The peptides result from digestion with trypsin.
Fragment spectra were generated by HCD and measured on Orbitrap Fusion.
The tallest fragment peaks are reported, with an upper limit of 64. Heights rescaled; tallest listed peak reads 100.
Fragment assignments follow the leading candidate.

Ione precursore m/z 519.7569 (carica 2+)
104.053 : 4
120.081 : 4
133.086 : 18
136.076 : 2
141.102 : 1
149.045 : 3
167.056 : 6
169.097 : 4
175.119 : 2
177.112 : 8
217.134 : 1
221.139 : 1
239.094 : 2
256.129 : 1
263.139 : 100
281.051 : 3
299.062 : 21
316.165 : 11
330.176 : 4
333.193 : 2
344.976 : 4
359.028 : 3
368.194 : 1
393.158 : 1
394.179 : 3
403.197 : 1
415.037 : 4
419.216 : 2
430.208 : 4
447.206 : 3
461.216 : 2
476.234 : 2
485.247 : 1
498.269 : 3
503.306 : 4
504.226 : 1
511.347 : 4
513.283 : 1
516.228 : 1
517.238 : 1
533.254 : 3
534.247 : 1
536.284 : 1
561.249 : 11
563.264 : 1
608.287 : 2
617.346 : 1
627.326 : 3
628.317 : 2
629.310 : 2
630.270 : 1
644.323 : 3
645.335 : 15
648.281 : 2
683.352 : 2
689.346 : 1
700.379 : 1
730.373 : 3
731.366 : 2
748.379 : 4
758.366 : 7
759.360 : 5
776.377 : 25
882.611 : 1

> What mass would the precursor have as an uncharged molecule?
First m/z − 1.00728, then × 2: 1037.499 Da.

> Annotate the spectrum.
y2+ at 263.139; b6+ at 776.377; b5+ at 645.335; PAF internal at 316.165; b6-H2O+ at 758.366; a6+ at 748.379; Imm-M at 104.053; Imm-F at 120.081; b2+ at 330.176; PA internal at 169.097; b4+ at 498.269; b5-H2O+ at 627.326; PAFM internal at 447.206; y3+ at 394.179; PA-CO internal at 141.102; SPAF internal at 403.197; SPA internal at 256.129

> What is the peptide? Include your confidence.
K[GG]SPAFMPF
Conf.: highly likely, 95%
Also possible: none

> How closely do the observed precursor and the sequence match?
The error is -1.1 ppm relative to the theoretical m/z of 519.7575.

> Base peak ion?
The peak at m/z 263.139 belongs to y2+, i.e. the last 2 residues (PF), charge 1+.

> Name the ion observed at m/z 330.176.
m/z 330.176 represents b2+, namely the first 2 residues (KS), charge 1+.

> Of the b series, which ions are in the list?
b2, b4, b5 and b6.